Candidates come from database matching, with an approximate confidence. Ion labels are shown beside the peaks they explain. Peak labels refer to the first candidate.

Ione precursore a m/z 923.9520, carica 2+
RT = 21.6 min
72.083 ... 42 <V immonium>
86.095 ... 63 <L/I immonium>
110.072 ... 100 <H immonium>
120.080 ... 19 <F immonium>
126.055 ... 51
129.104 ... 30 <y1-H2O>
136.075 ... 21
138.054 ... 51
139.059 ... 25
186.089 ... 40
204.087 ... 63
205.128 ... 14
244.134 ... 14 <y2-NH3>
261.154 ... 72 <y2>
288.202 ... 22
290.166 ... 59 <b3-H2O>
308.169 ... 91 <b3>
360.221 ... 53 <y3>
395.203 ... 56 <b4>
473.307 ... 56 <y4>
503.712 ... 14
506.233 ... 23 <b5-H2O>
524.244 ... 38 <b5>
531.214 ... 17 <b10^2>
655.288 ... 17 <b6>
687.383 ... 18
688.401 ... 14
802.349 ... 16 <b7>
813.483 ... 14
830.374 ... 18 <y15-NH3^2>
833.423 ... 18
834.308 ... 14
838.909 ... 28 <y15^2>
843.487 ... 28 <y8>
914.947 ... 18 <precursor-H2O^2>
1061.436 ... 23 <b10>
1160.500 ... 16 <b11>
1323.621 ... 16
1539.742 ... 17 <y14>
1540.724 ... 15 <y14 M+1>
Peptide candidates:
1. GIHSEMFSDGVVDLVNK, 0.99
Elemental formula: C80H127N21O27S
Calculated mass: 1845.8931 Da
Protein match: Uncharacterized protein LOC409180 isoform X1 (LOC409180, A0A7M7IMH5)
Residues: 279-295
Organism: Apis mellifera
Neutral mass: 1845.889 Da
Peptide ends: one end was not made by the enzyme

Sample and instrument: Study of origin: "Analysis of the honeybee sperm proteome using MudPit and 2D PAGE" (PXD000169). The sample was taken from Apis mellifera. Sample conditions: material: sperm; time: adult male, 2-3 weeks after emergence; method: MudPIT, strong cation exchange then C18, Agilent QTOF. Digestion of the proteins employed trypsin.